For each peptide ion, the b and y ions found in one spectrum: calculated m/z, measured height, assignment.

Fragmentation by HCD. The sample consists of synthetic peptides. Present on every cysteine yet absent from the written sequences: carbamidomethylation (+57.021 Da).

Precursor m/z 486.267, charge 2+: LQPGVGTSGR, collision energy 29
242.1499 , 26 [b2] | 365.6957 , 61 [y8^2] | 420.2201 , 1 [y4] | 477.2416 , 11 [y5]
576.3100 , 4 [y6] | 633.3315 , 8 [y7] | 730.3842 , 100 [y8]

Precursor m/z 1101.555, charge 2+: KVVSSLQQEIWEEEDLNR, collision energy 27
175.1190 , 18 [y1] | 228.1707 , 10 [b2] | 289.1619 , 13 [y2] | 327.2391 , 29 [b3]
402.2459 , 42 [y3] | 414.2711 , 12 [b4] | 501.3031 , 16 [b5] | 517.2729 , 25 [y4]
614.3872 , 37 [b6] | 646.3155 , 25 [y5] | 742.4457 , 40 [b7] | 775.3581 , 45 [y6]
870.5043 , 23 [b8] | 904.4007 , 52 [y7] | 987.9738 , 15 [y16^2] | 999.5469 , 37 [b9]
1037.5081 , 9 [y17^2] | 1090.4800 , 100 [y8] | 1112.6310 , 54 [b10] | 1203.5641 , 39 [y9]
1298.7103 , 13 [b11] | 1332.6067 , 34 [y10] | 1427.7529 , 8 [b12] | 1460.6652 , 18 [y11]

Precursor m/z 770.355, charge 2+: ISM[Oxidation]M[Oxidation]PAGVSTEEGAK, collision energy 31
147.1128 , 5 [y1] | 201.1234 , 2 [b2] | 218.1499 , 2 [y2] | 275.1714 , 9 [y3]
348.1588 , 17 [b3] | 404.2140 , 7 [y4] | 495.1942 , 10 [b4] | 523.2617 , 10 [y11^2]
533.2566 , 4 [y5] | 596.7794 , 9 [y12^2] | 634.3043 , 6 [y6] | 663.2841 , 1 [b6]
670.2971 , 4 [y13^2] | 713.8130 , 2 [y14^2] | 721.3363 , 25 [y7] | 820.4047 , 6 [y8]
877.4261 , 23 [y9] | 948.4633 , 10 [y10] | 1045.5160 , 100 [y11] | 1192.5514 , 10 [y12]
1426.6189 , 2 [y14]

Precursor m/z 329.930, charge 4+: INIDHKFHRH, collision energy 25
156.0768 , 38 [y1] | 228.1343 , 18 [b2] | 287.8246 , 34 [y6^3] | 312.1779 , 15 [y2]
362.7037 , 29 [y5^2] | 363.8615 , 15 [y8^3] | 401.8759 , 19 [y9^3] | 431.2332 , 63 [y6^2]
449.2368 , 27 [y3] | 488.7466 , 100 [y7^2] | 545.2887 , 20 [y8^2] | 596.3052 , 26 [y4]
724.4001 , 21 [y5]

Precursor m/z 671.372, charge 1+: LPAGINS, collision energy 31
211.1441 , 27 [b2] | 220.0928 , 14 [y2] | 282.1812 , 15 [b3] | 333.1768 , 2 [y3]
339.2027 , 100 [b4] | 390.1983 , 5 [y4] | 452.2867 , 37 [b5] | 461.2354 , 3 [y5]
558.2882 , 62 [y6] | 566.3297 , 23 [b6]

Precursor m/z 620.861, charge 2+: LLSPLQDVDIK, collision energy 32
147.1128 , 37 [y1] | 227.1754 , 93 [b2] | 260.1969 , 75 [y2] | 314.2074 , 33 [b3]
359.1925 , 5 [y6^2] | 375.2238 , 17 [y3] | 415.7346 , 5 [y7^2] | 464.2609 , 82 [y8^2]
474.2922 , 16 [y4] | 507.7769 , 27 [y9^2] | 589.3192 , 23 [y5] | 717.3777 , 50 [y6]
830.4618 , 34 [y7] | 927.5146 , 98 [y8] | 1014.5466 , 100 [y9] | 1127.6306 , 17 [y10]

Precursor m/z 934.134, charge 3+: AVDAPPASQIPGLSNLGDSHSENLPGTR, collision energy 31
171.1128 , 19 [b2] | 175.1190 , 15 [y1] | 286.1397 , 69 [b3] | 333.1881 , 4 [y3]
357.1768 , 12 [b4] | 430.2408 , 40 [y4] | 454.2296 , 6 [b5] | 505.7543 , 6 [y9^2]
543.3250 , 7 [y5] | 549.2703 , 7 [y10^2] | 635.2946 , 7 [y12^2] | 657.3679 , 7 [y6]
748.8580 , 4 [y14^2] | 786.4105 , 13 [y7] | 792.3741 , 12 [y15^2] | 848.9161 , 4 [y16^2]
873.4424 , 29 [y8] | 925.9532 , 100 [y18^2] | 982.4952 , 12 [y19^2] | 1007.9951 , 6 [b21^2]
1097.5334 , 24 [y10] | 1174.0854 , 15 [y23^2] | 1212.5603 , 4 [y11] | 1222.6118 , 38 [y24^2]
1269.5818 , 25 [y12] | 1382.6659 , 4 [y13] | 1496.7089 , 6 [y14] | 1583.7408 , 7 [y15]
1850.8992 , 34 [y18]

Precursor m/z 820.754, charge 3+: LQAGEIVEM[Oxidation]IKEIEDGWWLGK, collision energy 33
147.1128 , 12 [y1] | 204.1343 , 52 [y2] | 242.1499 , 100 [b2] | 313.1870 , 17 [b3]
317.2183 , 47 [y3] | 499.2511 , 2 [b5] | 503.2976 , 32 [y4] | 612.3351 , 2 [b6]
680.8484 , 7 [y11^2] | 689.3770 , 4 [y5] | 737.3904 , 2 [y12^2] | 746.3984 , 28 [y6]
810.9081 , 4 [y13^2] | 861.4254 , 13 [y7] | 875.4294 , 8 [y14^2] | 924.9637 , 10 [y15^2]
981.5057 , 9 [y16^2] | 990.4680 , 16 [y8] | 1074.5377 , 10 [y18^2] | 1103.5520 , 14 [y9]
1110.0563 , 17 [y19^2] | 1157.5748 , 6 [b20^2] | 1232.5946 , 16 [y10] | 1360.6896 , 17 [y11]

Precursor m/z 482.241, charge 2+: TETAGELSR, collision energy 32
175.1190 , 5 [y1] | 231.0975 , 42 [b2] | 262.1510 , 6 [y2] | 332.1452 , 6 [b3]
375.2350 , 12 [y3] | 504.2776 , 6 [y4] | 561.2991 , 46 [y5] | 632.3362 , 37 [y6]
733.3839 , 100 [y7] | 862.4265 , 3 [y8]

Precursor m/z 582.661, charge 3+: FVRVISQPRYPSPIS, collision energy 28
106.0499 , 6 [y1] | 247.1441 , 2 [b2] | 316.1867 , 5 [y3] | 415.7478 , 1 [b7^2]
542.3247 , 1 [b9^2] | 623.8564 , 5 [b10^2] | 715.8988 , 100 [b12^2] | 820.9672 , 15 [b14^2]
916.4887 , 3 [y8]

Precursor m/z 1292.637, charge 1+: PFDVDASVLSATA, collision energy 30
360.1554 , 100 [b3] | 459.2238 , 68 [b4] | 574.2507 , 95 [b5] | 645.2878 , 46 [b6]
732.3199 , 43 [b7] | 831.3883 , 25 [b8] | 944.4724 , 19 [b9]

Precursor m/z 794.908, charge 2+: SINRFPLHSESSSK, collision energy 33
147.1128 , 30 [y1] | 201.1234 , 13 [b2] | 234.1448 , 38 [y2] | 321.1768 , 34 [y3]
408.2089 , 72 [y4] | 471.2674 , 51 [b4] | 483.2694 , 37 [b8^2] | 526.7855 , 36 [b9^2]
537.2515 , 31 [y5] | 591.3067 , 50 [b10^2] | 618.3358 , 44 [b5] | 624.2835 , 100 [y6]
634.8228 , 50 [b11^2] | 678.3387 , 27 [b12^2] | 694.8495 , 20 [y12^2] | 715.3886 , 10 [b6]
721.8548 , 27 [b13^2] | 751.3915 , 4 [y13^2] | 761.3424 , 53 [y7] | 828.4727 , 96 [b7]
874.4265 , 5 [y8] | 965.5316 , 85 [b8] | 971.4792 , 44 [y9] | 1052.5636 , 18 [b9]
1118.5476 , 16 [y10] | 1181.6062 , 44 [b10] | 1268.6382 , 9 [b11] | 1355.6703 , 7 [b12]
1388.6917 , 8 [y12] | 1442.7023 , 6 [b13]